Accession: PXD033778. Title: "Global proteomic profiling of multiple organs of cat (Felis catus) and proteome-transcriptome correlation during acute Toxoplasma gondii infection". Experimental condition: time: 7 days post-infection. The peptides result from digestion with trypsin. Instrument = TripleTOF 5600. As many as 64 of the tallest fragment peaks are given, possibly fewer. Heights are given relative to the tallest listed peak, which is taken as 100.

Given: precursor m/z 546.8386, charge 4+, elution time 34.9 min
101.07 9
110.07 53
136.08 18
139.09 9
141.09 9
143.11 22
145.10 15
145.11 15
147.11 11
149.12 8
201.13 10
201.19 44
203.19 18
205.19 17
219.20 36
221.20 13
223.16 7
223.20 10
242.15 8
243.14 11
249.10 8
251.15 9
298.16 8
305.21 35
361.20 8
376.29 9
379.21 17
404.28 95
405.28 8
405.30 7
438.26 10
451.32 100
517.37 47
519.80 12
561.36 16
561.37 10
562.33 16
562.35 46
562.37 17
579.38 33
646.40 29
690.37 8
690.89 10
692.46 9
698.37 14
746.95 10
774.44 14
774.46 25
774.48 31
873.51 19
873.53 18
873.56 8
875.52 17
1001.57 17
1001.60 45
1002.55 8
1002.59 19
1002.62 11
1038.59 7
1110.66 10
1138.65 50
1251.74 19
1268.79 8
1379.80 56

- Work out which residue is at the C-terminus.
  Lysine (K).

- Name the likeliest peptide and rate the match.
  [iTRAQ8plex]-VLEQVQHIQLLQK[iTRAQ8plex] 99%

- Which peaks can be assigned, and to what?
  101.07 immonium Q | 110.07 immonium H | 223.16 int(HI-CO) | 243.14 int(LE) | 251.15 int(HI) | 305.21 intact tag | 376.29 a1 | 379.21 int(QHI) | 404.28 b1 | 451.32 y1 | 517.37 b2 | 561.37 y2-H2O | 562.35 y2-NH3 | 579.38 y2 | 646.40 b3 | 692.46 y3 | 746.95 b10++ | 774.46 b4 | 873.53 b5 | 1001.60 b6 | 1110.66 a7 | 1138.65 b7 | 1251.74 b8 | 1379.80 b9

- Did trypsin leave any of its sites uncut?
  None present.

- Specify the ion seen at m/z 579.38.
  m/z 579.38 represents y2, namely the last 2 residues (QK), charge 1+.

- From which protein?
  Fibrinogen alpha chain (FGA, A0ABI7Z0H7), residues 145 to 157.